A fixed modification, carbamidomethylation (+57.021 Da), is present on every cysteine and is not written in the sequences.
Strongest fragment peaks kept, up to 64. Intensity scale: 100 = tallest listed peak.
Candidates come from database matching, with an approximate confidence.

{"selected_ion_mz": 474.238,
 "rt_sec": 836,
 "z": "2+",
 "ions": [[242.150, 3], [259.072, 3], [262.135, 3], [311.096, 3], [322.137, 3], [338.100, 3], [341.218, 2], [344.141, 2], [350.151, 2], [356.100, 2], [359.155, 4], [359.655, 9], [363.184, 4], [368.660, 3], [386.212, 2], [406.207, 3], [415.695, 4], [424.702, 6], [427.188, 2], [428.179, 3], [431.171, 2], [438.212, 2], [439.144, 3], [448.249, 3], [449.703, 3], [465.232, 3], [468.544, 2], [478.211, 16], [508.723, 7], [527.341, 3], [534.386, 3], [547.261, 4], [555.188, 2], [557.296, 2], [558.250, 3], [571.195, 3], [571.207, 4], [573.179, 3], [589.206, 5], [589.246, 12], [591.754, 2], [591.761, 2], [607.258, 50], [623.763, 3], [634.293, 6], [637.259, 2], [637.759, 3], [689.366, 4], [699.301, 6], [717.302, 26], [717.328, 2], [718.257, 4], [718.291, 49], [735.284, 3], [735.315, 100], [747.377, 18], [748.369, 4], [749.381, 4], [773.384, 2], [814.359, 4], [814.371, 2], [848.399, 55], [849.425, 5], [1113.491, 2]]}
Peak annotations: 735.315: y6 | 848.399: y7 | 607.258: y5 | 718.291: y6-17 | 717.302: y6-18 | 478.211: y4 | 589.246: y5-18 | 424.702: y7^2 | 359.155: y6-18^2 | 363.184: y3 | 415.695: y7-18^2 | 465.232: p-18^2 | 242.150: internal LQ | 262.135: y2 | 341.218: b3
Top candidate: VLQEDTDK
ID confidence: 0.99
Elemental formula: C39H66N10O17 | Theoretical neutral mass: 946.4607 Da | Share of listed intensity explained: 66% | Cleavages seen: 6 of 7 | Source protein: Pyruvate synthase subunit PorB (NEF87_002422, A0ABY6HTD5) | Organism: Candidatus Lokiarchaeum | Measured neutral mass: 946.461 Da | Residues the ladder does not order: D7-K8

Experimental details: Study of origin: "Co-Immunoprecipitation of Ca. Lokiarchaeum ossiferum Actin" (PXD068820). The biological source of the sample is Candidatus Lokiarchaeum ossiferum. Sample details: material: formaldehyde-crosslinked cell lysate; treatment: IgG beads (control); extract: immunoprecipitation, on-bead digest. Digestion protease: trypsin. Note that the instrument was timsTOF HT.